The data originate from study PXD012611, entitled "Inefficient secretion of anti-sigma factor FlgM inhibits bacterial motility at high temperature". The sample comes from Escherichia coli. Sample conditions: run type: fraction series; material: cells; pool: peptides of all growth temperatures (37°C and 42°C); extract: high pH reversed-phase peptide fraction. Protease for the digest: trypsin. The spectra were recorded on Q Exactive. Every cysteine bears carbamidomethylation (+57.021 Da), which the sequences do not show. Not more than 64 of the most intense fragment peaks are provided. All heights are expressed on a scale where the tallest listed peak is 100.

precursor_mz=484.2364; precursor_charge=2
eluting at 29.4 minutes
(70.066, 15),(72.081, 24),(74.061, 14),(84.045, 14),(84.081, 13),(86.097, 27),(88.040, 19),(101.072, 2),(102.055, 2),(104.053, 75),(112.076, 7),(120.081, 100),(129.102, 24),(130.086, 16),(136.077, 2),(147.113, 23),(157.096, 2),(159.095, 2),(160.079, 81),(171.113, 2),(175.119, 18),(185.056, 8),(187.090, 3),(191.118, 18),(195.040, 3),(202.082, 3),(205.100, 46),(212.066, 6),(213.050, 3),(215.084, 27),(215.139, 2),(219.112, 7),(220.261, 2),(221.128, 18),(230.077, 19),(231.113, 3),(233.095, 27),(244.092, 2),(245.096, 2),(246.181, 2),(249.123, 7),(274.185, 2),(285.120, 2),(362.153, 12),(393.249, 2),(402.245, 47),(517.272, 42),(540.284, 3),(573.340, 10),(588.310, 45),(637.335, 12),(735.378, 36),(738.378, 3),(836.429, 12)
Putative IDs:
#1 MTFAN[Deamidated]GAVR	high, 99%
Molecular formula: C41H66N12O13S; Explained intensity: 64%; Bonds covered: 7 of 8; Stretches of unproven order: G6-A7
Peak assignments: y1 175.119; y2 274.185; y4 402.245; y5 517.272; y6 588.310; y7 735.378; y8 836.429; b2 233.095; b2-H2O 215.084; b3-H2O 362.153; a2 205.100; int. AV 171.113; int. FA-CO 191.118; int. FA 219.112; int. TF-CO 221.128; int. TF-H2O 231.113; int. AN[Deamidated]G 244.092; int. TF 249.123; imm V 72.081; imm T 74.061; imm M 104.053; imm F 120.081